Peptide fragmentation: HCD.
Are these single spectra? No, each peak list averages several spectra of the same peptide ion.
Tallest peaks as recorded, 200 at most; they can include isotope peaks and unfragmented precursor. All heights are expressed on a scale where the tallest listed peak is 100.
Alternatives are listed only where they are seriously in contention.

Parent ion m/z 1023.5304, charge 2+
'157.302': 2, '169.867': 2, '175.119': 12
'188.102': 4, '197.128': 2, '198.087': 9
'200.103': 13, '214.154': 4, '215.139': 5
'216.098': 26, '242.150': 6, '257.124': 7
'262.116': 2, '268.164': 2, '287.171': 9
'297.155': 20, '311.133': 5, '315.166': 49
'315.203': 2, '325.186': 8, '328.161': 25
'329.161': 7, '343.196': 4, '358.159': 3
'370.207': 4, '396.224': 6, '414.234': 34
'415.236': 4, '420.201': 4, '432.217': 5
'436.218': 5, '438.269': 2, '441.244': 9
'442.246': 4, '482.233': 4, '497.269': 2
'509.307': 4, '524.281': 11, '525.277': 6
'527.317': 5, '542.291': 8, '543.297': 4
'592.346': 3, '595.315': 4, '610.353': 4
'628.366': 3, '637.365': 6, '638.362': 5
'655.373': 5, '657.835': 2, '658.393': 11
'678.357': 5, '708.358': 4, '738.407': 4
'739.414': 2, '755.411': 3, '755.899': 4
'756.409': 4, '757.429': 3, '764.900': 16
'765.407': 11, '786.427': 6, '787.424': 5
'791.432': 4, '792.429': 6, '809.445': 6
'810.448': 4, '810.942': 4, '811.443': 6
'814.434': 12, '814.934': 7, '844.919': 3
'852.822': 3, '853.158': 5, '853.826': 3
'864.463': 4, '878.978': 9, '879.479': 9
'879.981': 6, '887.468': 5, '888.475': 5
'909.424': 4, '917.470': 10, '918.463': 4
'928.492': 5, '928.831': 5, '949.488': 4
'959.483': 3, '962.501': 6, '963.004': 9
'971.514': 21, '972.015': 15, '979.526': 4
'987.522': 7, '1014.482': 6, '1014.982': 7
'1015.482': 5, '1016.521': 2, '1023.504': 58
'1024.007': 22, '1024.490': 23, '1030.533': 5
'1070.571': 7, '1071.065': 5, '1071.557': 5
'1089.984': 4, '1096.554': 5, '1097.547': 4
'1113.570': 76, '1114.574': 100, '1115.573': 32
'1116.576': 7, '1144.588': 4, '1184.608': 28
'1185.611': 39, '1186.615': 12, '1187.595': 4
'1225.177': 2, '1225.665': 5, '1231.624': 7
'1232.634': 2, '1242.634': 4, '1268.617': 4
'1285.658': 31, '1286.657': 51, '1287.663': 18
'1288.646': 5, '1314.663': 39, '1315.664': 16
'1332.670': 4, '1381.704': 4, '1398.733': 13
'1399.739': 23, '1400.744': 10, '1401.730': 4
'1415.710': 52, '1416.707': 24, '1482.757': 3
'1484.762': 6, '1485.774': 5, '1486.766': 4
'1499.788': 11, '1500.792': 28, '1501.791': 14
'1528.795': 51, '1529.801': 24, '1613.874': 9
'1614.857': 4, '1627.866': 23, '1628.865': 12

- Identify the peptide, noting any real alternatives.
    NTVVIMTS(+56.03)NLGSDLIQER, high

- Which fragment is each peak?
  y_1	175.119
a_2	188.102
b_2-H2O	198.087
b_2	216.098
a_3	287.171
b_3-H2O	297.155
b_3	315.166
b_4-H2O	396.224
b_4	414.234
b_4 iso1	415.236
y_3	432.217
b_5-H2O	509.307
b_5	527.317
y_5	658.393
y_6-H2O	755.411
y_8	917.470
y_8 iso1	918.463
b_9	1016.521
y_9	1030.533
y_10	1144.588
b_15	1614.857